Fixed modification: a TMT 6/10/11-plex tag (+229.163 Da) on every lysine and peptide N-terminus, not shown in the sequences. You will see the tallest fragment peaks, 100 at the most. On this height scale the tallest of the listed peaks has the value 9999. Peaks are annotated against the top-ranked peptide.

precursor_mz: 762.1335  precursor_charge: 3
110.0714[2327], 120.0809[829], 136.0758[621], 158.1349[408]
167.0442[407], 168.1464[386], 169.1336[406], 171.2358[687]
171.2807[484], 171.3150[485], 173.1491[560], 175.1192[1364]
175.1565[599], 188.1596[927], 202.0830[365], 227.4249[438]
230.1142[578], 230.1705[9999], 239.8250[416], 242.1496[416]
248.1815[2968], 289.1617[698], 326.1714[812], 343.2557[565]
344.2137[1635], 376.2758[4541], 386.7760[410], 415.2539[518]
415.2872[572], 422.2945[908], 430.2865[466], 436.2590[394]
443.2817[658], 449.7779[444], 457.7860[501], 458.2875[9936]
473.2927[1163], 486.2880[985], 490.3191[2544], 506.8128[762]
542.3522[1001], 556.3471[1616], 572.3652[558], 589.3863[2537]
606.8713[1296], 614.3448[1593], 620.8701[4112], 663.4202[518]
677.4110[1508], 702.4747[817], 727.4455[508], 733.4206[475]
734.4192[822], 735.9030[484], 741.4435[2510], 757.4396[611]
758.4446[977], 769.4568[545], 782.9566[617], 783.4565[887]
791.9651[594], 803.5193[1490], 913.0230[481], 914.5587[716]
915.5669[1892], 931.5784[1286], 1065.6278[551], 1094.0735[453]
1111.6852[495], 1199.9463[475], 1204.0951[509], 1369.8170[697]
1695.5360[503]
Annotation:
376.28,y1+
490.32,y2+
589.39,y3+
702.47,y4+
803.52,y5+
931.58,y6+
1369.82,y10+
344.21,b1+
443.28,b2+
915.57,b4+
458.29,b4++
506.81,b5++
1111.69,b6+
556.35,b6++
620.87,b7++
677.41,b8++
741.44,b9++
791.97,b10++
473.29,y2-NH3+
572.37,y3-NH3+
914.56,y6-NH3+
734.42,y11-NH3++
449.78,b4-NH3++
782.96,b10-H2O++
783.46,b10-NH3++
415.29,a2+
230.11,internal QT
242.15,internal IQ
326.17,internal PVE
230.17,cleaved tag
Assignment: NVKDPVEIQTLVNK (99%)
PTMs: only the fixed ones
Elemental formula: C94[13C]12H181N22[15N]3O29
Theoretical neutral mass: 2283.3771 Da
Precursor mass error: +0.7 ppm
Explained intensity: 65%
Source protein: LYR motif-containing protein 4 (LYRM4, Q9HD34)
Residues: 45-58
Protein's organism: Homo sapiens

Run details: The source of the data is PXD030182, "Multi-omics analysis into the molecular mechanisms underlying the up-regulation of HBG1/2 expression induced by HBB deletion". The biological material was derived from Homo sapiens. Experimental condition: strain: HUDEP2; material: cells; mixed conditions: wild type and HBB knockout. The enzyme used for digestion was trypsin. The instrument in this experiment was LTQ Orbitrap; ions were fragmented by HCD.